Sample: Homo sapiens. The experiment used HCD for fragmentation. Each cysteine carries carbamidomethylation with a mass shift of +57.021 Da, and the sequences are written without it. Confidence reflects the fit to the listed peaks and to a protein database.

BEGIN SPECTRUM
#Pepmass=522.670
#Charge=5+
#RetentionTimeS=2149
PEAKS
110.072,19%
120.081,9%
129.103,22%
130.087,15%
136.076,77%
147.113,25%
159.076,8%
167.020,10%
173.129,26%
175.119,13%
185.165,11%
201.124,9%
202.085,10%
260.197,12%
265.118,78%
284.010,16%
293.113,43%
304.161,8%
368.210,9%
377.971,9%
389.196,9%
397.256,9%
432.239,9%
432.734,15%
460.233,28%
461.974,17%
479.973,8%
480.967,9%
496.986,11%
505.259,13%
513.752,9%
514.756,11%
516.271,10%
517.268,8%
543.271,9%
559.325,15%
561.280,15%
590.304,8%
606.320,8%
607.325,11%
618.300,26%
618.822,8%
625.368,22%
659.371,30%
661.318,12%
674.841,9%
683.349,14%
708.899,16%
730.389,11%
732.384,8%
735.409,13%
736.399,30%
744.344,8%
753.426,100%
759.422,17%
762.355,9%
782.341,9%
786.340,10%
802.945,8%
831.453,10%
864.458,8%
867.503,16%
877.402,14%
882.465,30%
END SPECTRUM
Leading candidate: RMTATGSGENSTVAEHLIAQHSAIK (confident)
Explained intensity: 32%
Bond coverage: 13 of 24
Protein match: COP9 signalosome complex subunit 6 (COPS6, Q7L5N1)
Species: Homo sapiens
Neutral mass: 2608.314 Da
Stretches of unproven order: R1-T3, S7-G8, E9-N10, A14-E15, H16-L17, I18-A23
Annotated peaks: {"110.072": "imm H", "129.103": "y1-H2O", "130.087": "y1-NH3", "147.113": "y1", "201.124": "y4-NH3(2+)", "260.197": "y2", "389.196": "b3", "432.239": "a4", "460.233": "b4", "543.271": "b5-H2O", "559.325": "y10(2+)", "561.280": "b5", "590.304": "a6", "618.300": "b6", "659.371": "y12(2+)", "708.899": "y13(2+)", "736.399": "y7-H2O", "744.344": "b8-H2O", "759.422": "y14(2+)", "762.355": "b8", "802.945": "y15(2+)", "867.503": "y8"}